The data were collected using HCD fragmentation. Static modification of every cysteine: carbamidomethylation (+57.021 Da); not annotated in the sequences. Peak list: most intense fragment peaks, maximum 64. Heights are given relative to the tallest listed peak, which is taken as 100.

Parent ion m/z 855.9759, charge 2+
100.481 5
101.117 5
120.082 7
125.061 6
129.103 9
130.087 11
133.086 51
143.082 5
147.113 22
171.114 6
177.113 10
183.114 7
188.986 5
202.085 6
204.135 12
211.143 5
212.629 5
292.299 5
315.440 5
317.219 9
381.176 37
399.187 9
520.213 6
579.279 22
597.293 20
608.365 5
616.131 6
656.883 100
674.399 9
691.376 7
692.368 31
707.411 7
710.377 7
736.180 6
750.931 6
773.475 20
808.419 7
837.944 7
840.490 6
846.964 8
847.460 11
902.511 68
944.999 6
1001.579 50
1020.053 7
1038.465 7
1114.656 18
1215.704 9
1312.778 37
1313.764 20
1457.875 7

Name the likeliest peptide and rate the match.
[Gln->pyro-Glu]-QVSTPTLVEVSRNLGK - 0.99

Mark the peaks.
mz,ion
147.113,y1
204.135,y2
317.219,y3
674.399,y6
773.475,y7
902.511,y8
1001.579,y9
1114.656,y10
1215.704,y11
608.365,y11²⁺
1312.778,y12
656.883,y12²⁺
707.411,y13²⁺
750.931,y14²⁺
399.187,b4
597.293,b6
710.377,b7
129.103,y1-H2O
130.087,y1-NH3
381.176,b4-H2O
579.279,b6-H2O
692.368,b7-H2O
183.114,a2
846.964,precursor-H2O²⁺
847.460,precursor-NH3²⁺
171.114,int LG